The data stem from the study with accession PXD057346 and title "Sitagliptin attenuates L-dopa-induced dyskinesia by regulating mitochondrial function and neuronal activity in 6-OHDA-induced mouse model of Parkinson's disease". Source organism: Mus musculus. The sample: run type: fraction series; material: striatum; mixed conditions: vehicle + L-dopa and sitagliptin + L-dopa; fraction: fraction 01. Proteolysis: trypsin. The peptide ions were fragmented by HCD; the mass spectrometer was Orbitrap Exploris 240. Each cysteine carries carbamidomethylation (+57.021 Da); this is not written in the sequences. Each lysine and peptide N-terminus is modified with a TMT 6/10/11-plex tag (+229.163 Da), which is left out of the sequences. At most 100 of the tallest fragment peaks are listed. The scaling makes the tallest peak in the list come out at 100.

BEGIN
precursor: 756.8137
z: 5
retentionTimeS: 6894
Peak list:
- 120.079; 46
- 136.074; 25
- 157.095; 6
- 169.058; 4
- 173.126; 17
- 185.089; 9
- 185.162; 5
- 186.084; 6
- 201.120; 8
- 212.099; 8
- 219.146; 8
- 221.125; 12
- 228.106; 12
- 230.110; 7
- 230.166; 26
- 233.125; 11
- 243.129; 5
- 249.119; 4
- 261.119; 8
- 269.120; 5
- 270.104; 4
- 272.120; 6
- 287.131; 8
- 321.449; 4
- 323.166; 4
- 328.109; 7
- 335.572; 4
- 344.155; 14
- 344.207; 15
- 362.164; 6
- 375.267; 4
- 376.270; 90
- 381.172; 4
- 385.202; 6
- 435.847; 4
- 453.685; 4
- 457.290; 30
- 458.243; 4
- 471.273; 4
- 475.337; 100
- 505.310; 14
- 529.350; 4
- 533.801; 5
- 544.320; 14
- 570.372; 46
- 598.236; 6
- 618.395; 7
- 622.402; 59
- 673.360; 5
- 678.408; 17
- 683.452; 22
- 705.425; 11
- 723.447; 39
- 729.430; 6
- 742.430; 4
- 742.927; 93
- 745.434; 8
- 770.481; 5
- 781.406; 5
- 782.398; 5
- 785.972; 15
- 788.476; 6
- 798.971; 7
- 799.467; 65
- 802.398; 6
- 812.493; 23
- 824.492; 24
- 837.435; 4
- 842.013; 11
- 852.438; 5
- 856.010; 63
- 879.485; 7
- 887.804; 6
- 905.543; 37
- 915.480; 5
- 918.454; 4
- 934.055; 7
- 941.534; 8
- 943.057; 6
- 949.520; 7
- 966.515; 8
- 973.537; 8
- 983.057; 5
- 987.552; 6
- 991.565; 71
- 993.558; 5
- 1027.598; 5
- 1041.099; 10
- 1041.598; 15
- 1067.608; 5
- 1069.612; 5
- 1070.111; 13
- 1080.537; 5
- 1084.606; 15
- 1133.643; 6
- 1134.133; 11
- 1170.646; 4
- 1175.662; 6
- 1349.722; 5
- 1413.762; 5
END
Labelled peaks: 475.337: y2; 742.927: b9^2; 376.270: y1; 991.565: b14^2; 799.467: b10^2; 856.010: b11^2; 622.402: y3; 570.372: b3; 120.079: imm F; 723.447: y4; 905.543: b12^2; 457.290: b2; 230.166: cleaved tag; 136.074: imm Y; 824.492: y5; 812.493: b5; 683.452: b4; 678.408: b8^2; 173.126: TV-CO internal; 1084.606: y7; 344.207: b1; 1041.598: b15^2 13C; 344.155: PYT-H2O internal; 544.320: EGK internal; 1070.111: b16^2 13C; 221.125: TF-CO internal; 233.125: PY-CO internal; 1041.099: b15^2; 261.119: PY internal; 287.131: GQT internal; 212.099: QT-H2O internal; 941.534: b6; 201.120: TV internal; 328.109: DDP internal; 230.110: QT internal; 934.055: b13^2; 272.120: VGD internal; 1133.643: b17^2; 157.095: VG internal; 385.202: LVGD internal; 362.164: PYT internal; 987.552: y6; 186.084: GQ internal; 1069.612: b16^2; 673.360: EEGK internal; 269.120: GQT-H2O internal; 243.129: LE internal; 983.057: b14-NH3^2; 533.801: y7-H2O^2; 249.119: TF internal
Interpretation: NIILEEGKEILVGDVGQTVDDPYTTFVK
Confidence: 0.99
PTMs: only the fixed ones
Molecular formula: C163[13C]12H282N35[15N]3O53
Mass error: -14.1 ppm
Intensity explained: 79%
Bonds covered: 23 of 27
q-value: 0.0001
Measured neutral mass: 3779.032 Da